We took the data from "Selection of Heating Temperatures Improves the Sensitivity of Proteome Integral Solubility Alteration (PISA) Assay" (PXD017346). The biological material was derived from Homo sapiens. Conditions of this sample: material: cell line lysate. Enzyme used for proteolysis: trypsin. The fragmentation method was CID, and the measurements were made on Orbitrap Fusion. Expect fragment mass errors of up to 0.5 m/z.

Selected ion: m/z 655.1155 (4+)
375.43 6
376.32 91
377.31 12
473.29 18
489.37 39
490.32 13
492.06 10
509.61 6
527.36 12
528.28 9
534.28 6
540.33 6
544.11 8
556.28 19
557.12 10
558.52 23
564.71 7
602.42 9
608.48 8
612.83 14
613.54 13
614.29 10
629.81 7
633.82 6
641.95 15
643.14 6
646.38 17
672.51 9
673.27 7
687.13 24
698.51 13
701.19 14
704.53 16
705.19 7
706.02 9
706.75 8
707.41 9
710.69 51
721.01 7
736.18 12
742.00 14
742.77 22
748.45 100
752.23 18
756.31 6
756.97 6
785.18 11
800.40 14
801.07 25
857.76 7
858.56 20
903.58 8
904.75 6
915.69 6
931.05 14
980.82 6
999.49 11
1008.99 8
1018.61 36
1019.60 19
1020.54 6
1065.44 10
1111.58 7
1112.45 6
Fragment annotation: 376.32 [y1], 377.31 [y1 isotope], 489.37 [y2], 490.32 [y2 isotope], 527.36 [b3], 602.42 [y3], 706.75 [b12++], 752.23 [y11++], 756.31 [b13++], 800.40 [y12++], 903.58 [b7], 904.75 [b7 isotope], 915.69 [y14++], 1008.99 [b17++], 1018.61 [b8], 1019.60 [b8 isotope], 1065.44 [b18++]
Top hit: [TMT6plex]-ALLSSSDDPPAEVDIFELLK[TMT6plex] 99%
Chemical formula: C113[13C]8H195N23[15N]2O38; Error: +1.0 ppm; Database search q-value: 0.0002; Protein match: TBC1 domain family member 9B (TBC1D9B, Q66K14); Taxon: Homo sapiens; Observed mass: 2616.433 Da; Residues whose order the peaks leave open: A1-L3, P10-E12, D14-E17